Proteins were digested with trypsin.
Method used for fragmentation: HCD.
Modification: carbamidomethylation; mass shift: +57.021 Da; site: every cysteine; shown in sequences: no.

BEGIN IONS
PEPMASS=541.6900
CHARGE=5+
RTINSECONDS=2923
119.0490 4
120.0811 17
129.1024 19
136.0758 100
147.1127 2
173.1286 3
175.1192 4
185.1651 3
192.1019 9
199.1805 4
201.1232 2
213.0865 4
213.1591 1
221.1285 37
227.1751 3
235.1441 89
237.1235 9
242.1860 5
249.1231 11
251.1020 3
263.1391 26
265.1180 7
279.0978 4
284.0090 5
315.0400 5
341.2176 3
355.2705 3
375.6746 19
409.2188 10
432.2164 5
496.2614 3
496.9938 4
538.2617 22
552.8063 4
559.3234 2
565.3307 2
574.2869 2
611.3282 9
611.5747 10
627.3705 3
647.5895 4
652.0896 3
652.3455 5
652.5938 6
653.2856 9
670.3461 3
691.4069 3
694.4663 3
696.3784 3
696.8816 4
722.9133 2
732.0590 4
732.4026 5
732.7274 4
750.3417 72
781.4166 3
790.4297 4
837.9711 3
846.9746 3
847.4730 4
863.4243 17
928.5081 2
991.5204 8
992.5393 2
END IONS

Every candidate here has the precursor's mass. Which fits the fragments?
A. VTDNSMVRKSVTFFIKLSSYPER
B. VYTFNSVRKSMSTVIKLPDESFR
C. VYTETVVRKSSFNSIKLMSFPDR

B, that is, VYTFNSVRKSMSTVIKLPDESFR. b and y ions that find a matching peak: 2 for A, 14 for B and 2 for C.

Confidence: secure, 99%
Ion assignments:
136.0758: Imm-Y
235.1441: a2
750.3417: y6
221.1285: TF-CO internal
263.1391: b2
538.2617: y4
375.6746: y6²⁺
120.0811: Imm-F
863.4243: y7
249.1231: TF internal
409.2188: y3
653.2856: y5
237.1235: YT-CO internal
991.5204: y8
265.1180: YT internal
432.2164: y7²⁺
242.1860: IK internal
732.0590: y19³⁺
175.1192: y1
552.8063: y9²⁺
213.0865: PD internal
696.8816: y12²⁺ isotope
173.1286: TV-CO internal
496.2614: y8²⁺
696.3784: y12²⁺
185.1651: VI-CO internal
355.2705: IKL internal
201.1232: TV internal
213.1591: VI internal